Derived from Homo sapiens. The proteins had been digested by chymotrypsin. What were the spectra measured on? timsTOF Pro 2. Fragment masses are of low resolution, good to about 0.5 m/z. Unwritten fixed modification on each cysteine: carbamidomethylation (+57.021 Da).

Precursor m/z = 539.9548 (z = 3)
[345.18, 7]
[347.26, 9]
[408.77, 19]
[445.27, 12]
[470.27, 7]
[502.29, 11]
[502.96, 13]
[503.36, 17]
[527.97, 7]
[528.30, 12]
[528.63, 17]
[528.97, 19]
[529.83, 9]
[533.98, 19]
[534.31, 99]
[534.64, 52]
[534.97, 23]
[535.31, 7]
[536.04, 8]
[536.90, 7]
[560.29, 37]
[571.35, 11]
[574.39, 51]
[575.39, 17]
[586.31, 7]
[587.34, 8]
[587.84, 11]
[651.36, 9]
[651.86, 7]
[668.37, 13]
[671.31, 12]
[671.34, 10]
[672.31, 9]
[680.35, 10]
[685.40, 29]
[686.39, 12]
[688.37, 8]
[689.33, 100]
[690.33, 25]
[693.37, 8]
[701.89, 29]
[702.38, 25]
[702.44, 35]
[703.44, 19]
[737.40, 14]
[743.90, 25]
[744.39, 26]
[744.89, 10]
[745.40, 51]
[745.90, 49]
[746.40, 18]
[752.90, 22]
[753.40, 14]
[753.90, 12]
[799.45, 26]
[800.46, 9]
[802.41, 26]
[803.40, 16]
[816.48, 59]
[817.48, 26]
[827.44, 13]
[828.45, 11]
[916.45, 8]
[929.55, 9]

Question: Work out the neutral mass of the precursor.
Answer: Using (m/z − 1.00728) × 3, the mass is 1616.843 Da.

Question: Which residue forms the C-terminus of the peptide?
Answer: Leucine or isoleucine (L/I)

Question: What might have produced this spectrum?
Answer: KSTQDEINQARSKL
P(correct): 99%

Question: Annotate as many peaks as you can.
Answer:
* 345.18 = b6²⁺
* 347.26 = y3
* 408.77 = y7²⁺
* 445.27 = b4
* 503.36 = y4
* 534.31 = precursor-H2O³⁺
* 560.29 = b5
* 574.39 = y5
* 575.39 = y5 13C
* 587.34 = y10²⁺
* 651.36 = y11²⁺
* 685.40 = y6-NH3
* 686.39 = y6-NH3 13C
* 689.33 = b6
* 690.33 = b6 13C
* 701.89 = y12²⁺
* 702.44 = y6
* 703.44 = y6 13C
* 743.90 = b13²⁺
* 745.40 = y13²⁺
* 802.41 = b7
* 803.40 = b7 13C
* 816.48 = y7
* 817.48 = y7 13C
* 916.45 = b8
* 929.55 = y8